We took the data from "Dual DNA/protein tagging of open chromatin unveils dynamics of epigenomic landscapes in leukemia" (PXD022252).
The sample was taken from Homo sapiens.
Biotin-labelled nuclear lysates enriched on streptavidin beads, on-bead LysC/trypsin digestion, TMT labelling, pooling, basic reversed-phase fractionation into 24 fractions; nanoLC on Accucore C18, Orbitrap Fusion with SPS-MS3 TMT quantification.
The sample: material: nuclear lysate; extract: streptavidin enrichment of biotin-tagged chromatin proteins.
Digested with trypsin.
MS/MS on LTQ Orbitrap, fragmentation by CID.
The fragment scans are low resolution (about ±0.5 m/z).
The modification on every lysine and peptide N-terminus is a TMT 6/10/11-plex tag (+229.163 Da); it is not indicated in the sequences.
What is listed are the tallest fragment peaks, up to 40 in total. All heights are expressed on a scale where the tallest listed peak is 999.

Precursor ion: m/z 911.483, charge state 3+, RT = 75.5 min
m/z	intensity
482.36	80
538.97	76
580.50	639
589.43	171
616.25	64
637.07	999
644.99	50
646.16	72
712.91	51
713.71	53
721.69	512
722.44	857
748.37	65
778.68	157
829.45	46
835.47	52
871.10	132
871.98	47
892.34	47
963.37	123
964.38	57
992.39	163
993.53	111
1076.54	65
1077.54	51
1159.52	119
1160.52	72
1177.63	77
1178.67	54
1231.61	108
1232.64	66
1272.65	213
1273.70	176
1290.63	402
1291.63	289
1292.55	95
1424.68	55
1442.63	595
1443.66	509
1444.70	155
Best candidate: FELESGALTLPGGPAASGDELDK
Posterior probability: 99%
Modified residues: only the fixed ones
Molecular formula: C115[13C]8H196N26[15N]2O41
Monoisotopic mass: 2731.4322 Da
Intensity explained: 59%
Backbone bonds with an ion: 9 of 22
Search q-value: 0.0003
Protein: Histone-lysine N-methyltransferase 2D (KMT2D, O14686)
Precursor neutral mass: 2731.427 Da
Order not shown by the fragments: F1-E4, S5-G6, P11-G12, P14-A16, S17-K23
Peak annotations:
482.36	80	b7(2+)
538.97	76	none
580.50	639	none
589.43	171	b9(2+)
616.25	64	y10(2+)
637.07	999	none
644.99	50	y11(2+)
646.16	72	none
712.91	51	y13-H2O(2+)
713.71	53	none
721.69	512	y13(2+)
722.44	857	none
748.37	65	b4
778.68	157	y14(2+)
829.45	46	none
835.47	52	none
871.10	132	b16(2+)
871.98	47	none
892.34	47	b6
963.37	123	b7
964.38	57	b7 13C
992.39	163	y7
993.53	111	y7 13C
1076.54	65	b8
1077.54	51	b8 13C
1159.52	119	b9-H2O
1160.52	72	b9-H2O 13C
1177.63	77	b9
1178.67	54	none
1231.61	108	y10
1232.64	66	y10 13C
1272.65	213	b10-H2O
1273.70	176	b10-H2O 13C
1290.63	402	b10
1291.63	289	b10 13C
1292.55	95	none
1424.68	55	y13-H2O
1442.63	595	y13
1443.66	509	y13 13C
1444.70	155	none